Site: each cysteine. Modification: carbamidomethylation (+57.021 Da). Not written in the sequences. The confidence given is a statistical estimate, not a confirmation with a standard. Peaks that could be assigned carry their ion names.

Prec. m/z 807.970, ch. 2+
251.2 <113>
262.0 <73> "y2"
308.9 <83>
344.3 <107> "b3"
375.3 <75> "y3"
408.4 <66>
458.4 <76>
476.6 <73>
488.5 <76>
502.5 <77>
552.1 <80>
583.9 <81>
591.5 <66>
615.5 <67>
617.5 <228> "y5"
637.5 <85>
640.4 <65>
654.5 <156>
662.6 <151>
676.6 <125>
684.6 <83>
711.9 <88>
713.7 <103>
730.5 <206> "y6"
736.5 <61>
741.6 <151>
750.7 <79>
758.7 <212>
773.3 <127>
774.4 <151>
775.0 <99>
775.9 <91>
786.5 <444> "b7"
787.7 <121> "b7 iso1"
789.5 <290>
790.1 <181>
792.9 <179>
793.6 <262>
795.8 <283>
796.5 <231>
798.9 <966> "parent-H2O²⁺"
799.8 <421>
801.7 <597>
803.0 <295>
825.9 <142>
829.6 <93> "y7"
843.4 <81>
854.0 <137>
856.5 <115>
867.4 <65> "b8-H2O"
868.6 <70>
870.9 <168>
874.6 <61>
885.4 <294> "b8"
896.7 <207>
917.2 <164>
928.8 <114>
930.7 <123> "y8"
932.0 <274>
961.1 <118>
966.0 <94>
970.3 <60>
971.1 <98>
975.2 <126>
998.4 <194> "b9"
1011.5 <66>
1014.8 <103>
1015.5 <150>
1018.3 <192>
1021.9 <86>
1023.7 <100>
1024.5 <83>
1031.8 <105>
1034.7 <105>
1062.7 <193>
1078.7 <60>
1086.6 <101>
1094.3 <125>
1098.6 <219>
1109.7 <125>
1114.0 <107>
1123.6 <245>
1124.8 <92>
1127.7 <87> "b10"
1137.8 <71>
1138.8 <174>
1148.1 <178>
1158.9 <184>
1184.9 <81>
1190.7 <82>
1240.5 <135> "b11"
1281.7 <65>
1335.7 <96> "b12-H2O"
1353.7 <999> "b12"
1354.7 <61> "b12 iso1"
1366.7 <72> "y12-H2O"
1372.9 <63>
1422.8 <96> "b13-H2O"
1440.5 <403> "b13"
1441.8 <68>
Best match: ETLIDLTVIEILSR
Probability correct: 0.99
Mods: none
Elemental formula: C72H127N17O24
Theoretical neutral mass: 1613.9240 Da
Intensity explained: 32%
Bonds covered: 9 of 13
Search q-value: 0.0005
Residues the ladder does not order: E1-L3, I4-L6

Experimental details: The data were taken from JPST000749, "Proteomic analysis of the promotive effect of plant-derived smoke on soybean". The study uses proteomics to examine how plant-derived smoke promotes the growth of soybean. Recorded for this sample: organism: Glycine max (soybean). Enzyme used for proteolysis: trypsin. Instrument of acquisition: LTQ Orbitrap. Fragment masses are of low resolution, good to about 0.5 m/z.